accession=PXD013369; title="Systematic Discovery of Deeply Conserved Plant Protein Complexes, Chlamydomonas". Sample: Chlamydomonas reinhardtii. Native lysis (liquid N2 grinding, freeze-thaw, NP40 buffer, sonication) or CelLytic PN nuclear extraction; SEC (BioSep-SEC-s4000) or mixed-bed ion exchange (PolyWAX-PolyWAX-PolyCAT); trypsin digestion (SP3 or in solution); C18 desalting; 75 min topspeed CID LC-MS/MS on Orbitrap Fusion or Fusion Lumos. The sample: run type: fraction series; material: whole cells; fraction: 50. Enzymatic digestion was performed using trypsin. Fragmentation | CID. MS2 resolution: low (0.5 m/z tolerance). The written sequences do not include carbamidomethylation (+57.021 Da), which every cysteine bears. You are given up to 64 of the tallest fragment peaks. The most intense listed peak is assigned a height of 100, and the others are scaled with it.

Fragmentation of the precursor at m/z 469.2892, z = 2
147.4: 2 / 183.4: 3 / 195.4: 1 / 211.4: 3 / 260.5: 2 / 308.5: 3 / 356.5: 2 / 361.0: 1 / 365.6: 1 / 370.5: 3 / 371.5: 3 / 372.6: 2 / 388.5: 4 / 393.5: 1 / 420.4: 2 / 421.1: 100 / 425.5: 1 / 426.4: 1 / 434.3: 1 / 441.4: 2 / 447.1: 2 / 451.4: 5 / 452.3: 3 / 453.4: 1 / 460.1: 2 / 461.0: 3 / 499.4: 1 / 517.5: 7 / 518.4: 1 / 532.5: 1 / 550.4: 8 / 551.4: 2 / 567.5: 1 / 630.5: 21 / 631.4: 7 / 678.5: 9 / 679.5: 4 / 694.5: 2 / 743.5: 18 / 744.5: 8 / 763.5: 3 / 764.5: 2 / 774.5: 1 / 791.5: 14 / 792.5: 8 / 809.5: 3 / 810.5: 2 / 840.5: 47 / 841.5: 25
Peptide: PPLLEQLK
Reliability: 99%
Chemical formula: C44H76N10O12
Calculated monoisotopic mass: 936.5644 Da
Error: -0.6 ppm
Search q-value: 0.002
From protein: Importin subunit alpha (CHLRE_04g215850v5, A8J9Q1)
Residues: 204-211
Organism: Chlamydomonas reinhardtii
Measured neutral mass: 936.564 Da
Annotation:
147.4: 2 <?> / 183.4: 3 <?> / 195.4: 1 <?> / 211.4: 3 <?> / 260.5: 2 <y2> / 308.5: 3 <b3> / 356.5: 2 <?> / 361.0: 1 <?> / 365.6: 1 <?> / 370.5: 3 <?> / 371.5: 3 <?> / 372.6: 2 <?> / 388.5: 4 <y3> / 393.5: 1 <?> / 420.4: 2 <?> / 421.1: 100 <y7(2+)> / 425.5: 1 <?> / 426.4: 1 <?> / 434.3: 1 <?> / 441.4: 2 <?> / 447.1: 2 <?> / 451.4: 5 <?> / 452.3: 3 <?> / 453.4: 1 <?> / 460.1: 2 <?> / 461.0: 3 <?> / 499.4: 1 <?> / 517.5: 7 <y4> / 518.4: 1 <y4 13C> / 532.5: 1 <?> / 550.4: 8 <b5> / 551.4: 2 <b5 13C> / 567.5: 1 <?> / 630.5: 21 <y5> / 631.4: 7 <y5 13C> / 678.5: 9 <b6> / 679.5: 4 <b6 13C> / 694.5: 2 <?> / 743.5: 18 <y6> / 744.5: 8 <y6 13C> / 763.5: 3 <a7> / 764.5: 2 <?> / 774.5: 1 <?> / 791.5: 14 <b7> / 792.5: 8 <b7 13C> / 809.5: 3 <?> / 810.5: 2 <?> / 840.5: 47 <y7> / 841.5: 25 <y7 13C>